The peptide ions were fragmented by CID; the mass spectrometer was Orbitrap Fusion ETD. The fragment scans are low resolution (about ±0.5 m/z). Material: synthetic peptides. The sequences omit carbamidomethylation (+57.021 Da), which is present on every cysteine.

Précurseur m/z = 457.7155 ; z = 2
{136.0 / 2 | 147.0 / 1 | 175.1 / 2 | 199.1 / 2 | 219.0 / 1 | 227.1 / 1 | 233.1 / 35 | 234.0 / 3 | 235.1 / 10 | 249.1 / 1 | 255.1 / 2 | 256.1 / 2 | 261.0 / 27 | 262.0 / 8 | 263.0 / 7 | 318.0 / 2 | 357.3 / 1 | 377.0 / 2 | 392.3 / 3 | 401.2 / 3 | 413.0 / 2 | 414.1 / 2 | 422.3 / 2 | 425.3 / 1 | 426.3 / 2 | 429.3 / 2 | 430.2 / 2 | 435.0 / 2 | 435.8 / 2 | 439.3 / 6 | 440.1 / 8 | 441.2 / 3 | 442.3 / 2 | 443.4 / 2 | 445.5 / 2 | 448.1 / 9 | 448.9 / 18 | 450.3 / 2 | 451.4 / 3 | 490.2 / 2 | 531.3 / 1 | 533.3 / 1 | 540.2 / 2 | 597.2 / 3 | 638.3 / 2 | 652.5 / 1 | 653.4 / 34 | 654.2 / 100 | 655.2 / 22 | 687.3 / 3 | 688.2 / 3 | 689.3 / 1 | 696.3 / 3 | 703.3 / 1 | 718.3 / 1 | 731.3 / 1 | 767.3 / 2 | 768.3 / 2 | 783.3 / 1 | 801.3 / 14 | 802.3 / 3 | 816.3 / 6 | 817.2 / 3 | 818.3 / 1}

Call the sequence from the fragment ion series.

The 2+ precursor ion, m/z 457.7155, has neutral mass 913.416 Da.

y series, read from the C-terminus, beginning at water plus a proton (19.018):
y(n) 597.2: +578.2 = unidentified residues
y(n) 654.2: +57.0 = G
y(n) 801.3: +147.1 = F
Whole peptide (MH+) minus the last y ion: 113.1 = L/I

The b series is read from the N-terminus and starts from a proton (1.007):
b2 261.0: +260.0 = a gap, perhaps E + M, or F + L/I, or L/I + M(+15.99), or P + Y
b(n) 653.4: +392.4 = unidentified residues
b(n) 768.3: +114.9 = D
Between the last b ion and the whole peptide (MH+ - H2O): 128.1 = K/Q

Across the two ladders, b 653.4 to the complement of y 597.2: 335.2 = unidentified residues

Putting the steps together: LFG[335.2]D(K/Q). This is not a full sequence. Read L as L or I.

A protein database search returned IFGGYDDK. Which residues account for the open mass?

GYD accounts for the 335.2 gap (calc. 335.112).
Peptide mass: 913.418 Da (calculated).

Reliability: 0.99
Interpreted peaks: 136.0 is immonium Y, 233.1 is a(2), 261.0 is b(2), 401.2 is y(7)(2+), 448.9 is p-H2O(2+), 597.2 is y(5), 653.4 is b(6), 654.2 is y(6), 655.2 is y(6) M+1, 768.3 is b(7), 801.3 is y(7), 802.3 is y(7) M+1